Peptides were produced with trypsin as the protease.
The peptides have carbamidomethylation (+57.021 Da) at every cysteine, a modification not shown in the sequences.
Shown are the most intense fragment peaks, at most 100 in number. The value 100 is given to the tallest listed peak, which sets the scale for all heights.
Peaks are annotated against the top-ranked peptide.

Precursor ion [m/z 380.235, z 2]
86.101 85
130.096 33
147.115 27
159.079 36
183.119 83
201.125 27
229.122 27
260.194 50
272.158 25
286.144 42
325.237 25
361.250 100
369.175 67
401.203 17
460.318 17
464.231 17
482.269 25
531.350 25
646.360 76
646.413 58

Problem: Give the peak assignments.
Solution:
* 147.115 = y1 +K
* 260.194 = y2 +L
* 361.250 = y3 +T
* 460.318 = y4 +V
* 531.350 = y5 +A
* 229.122 = b2 +LD
* 482.269 = b5-18
* 201.125 = a2
* 272.158 = a3
* 286.144 = int(DAV)

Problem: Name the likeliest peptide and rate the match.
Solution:
- LDAVTLK (prob. 98%)

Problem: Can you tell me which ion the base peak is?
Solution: m/z 361.250 is assigned as y3, that is, the last 3 residues (TLK), charge 1+.

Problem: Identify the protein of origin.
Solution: Sodium:calcium antiporter (HGK51_00605, A0ABD7CBC3, Helicobacter pylori), residues 175 to 181; number of other genes with the same peptide: 7.

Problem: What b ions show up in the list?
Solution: b2.